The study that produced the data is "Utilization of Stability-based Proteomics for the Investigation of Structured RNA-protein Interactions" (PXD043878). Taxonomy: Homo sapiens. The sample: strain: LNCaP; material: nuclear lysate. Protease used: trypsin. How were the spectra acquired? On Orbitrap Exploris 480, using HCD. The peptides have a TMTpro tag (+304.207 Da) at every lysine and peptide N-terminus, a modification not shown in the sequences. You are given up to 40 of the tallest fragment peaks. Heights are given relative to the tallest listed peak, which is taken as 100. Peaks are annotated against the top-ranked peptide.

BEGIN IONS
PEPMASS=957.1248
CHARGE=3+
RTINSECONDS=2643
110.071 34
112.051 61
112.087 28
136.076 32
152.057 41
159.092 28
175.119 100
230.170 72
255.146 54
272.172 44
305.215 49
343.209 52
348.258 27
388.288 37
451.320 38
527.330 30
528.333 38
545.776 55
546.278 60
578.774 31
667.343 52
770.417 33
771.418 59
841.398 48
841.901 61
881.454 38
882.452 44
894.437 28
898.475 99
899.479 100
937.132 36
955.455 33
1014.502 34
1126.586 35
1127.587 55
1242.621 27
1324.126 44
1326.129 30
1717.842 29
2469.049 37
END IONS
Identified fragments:
- 112.087: imm R-NH3
- 175.119: y1
- 255.146: y2-NH3
- 272.172: y2
- 305.215: tag ion
- 343.209: y3
- 527.330: y5
- 770.417: y8
- 881.454: y9-NH3
- 898.475: y9
- 899.479: y9 iso1
- 1126.586: y11
Top candidate: QSRM[+15.9949]DTDLETMDLDQGGEALAPR (confidence 0.50) / QSRMDTDLETM[+15.9949]DLDQGGEALAPR (confidence 0.40)
Too few site-determining ions to place the modification firmly.
Protein match: U5 small nuclear ribonucleoprotein 200 kDa helicase (SNRNP200, O75643)
Location: 384-406
Species: Homo sapiens
Measured neutral mass: 2868.353 Da